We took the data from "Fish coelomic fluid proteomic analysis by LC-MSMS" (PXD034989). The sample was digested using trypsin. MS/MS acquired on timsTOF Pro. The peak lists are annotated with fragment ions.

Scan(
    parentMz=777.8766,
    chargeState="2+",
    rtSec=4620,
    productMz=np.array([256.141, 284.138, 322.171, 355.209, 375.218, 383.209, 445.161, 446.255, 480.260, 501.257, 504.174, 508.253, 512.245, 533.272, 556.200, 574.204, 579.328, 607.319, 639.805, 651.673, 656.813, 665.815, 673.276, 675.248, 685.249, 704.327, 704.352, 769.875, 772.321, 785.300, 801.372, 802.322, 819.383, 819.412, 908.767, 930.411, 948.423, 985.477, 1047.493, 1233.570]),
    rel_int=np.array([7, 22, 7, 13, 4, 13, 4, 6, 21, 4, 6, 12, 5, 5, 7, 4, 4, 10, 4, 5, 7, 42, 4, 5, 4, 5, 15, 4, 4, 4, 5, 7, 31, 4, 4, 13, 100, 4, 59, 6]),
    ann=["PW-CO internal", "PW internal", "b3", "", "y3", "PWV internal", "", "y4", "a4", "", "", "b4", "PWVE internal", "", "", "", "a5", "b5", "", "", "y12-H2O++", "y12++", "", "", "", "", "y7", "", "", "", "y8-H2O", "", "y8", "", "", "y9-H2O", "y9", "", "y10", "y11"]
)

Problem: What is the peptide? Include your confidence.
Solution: (pyro)-QLPWVEDGSNAEVK (0.99)

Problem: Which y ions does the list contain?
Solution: y3, y4, y7, y8, y9, y10, y11 and y12.

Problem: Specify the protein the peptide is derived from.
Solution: Macrophage stimulating 1 (LOC110494656, A0A8K9UNX6, Oncorhynchus mykiss), residues 81 to 94; it is shared, with other genes numbering 13.

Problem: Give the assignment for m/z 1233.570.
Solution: The identity of the m/z 1233.570 peak is y11: the last 11 residues (WVEDGSNAEVK), charge 1+.